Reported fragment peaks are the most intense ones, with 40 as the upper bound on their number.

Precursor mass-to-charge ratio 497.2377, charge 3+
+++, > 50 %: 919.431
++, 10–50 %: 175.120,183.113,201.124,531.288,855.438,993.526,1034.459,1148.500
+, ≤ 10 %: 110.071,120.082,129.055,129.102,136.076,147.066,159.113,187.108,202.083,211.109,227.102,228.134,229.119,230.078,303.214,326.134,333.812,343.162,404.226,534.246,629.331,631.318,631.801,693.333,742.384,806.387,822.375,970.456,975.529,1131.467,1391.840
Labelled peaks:
  175.120 y1
  201.124 a2
  202.083 int ND-CO
  211.109 b2-H2O
  227.102 int PE
  228.134 int LN
  229.119 b2
  230.078 int ND
  303.214 y2
  343.162 int LND
  693.333 y5
  822.375 y6
  855.438 y7-CH4SO
  919.431 y7
  970.456 y8-CH4SO
  1034.459 y8
  1131.467 y9-NH3
  1148.500 y9
Sequence: EVLNDPENM[+15.9949]EKR
Confidence: very high, 99%
Molecular formula: C60H100N18O24S | Matched intensity: 63% | Backbone bonds with an ion: 8 of 11 | Protein match: Kinesin light chain 1 (KLC1, Q07866) | Taxon: Homo sapiens | Residues whose order the peaks leave open: E1-V2, N8-E10

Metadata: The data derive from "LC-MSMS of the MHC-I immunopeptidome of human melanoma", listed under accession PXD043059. Sample species: Homo sapiens. Experimental condition: extract: MHC class I immunoprecipitated peptides. The peptides under study were measured in the absence of a protease digestion step. Data acquired on orbitrap.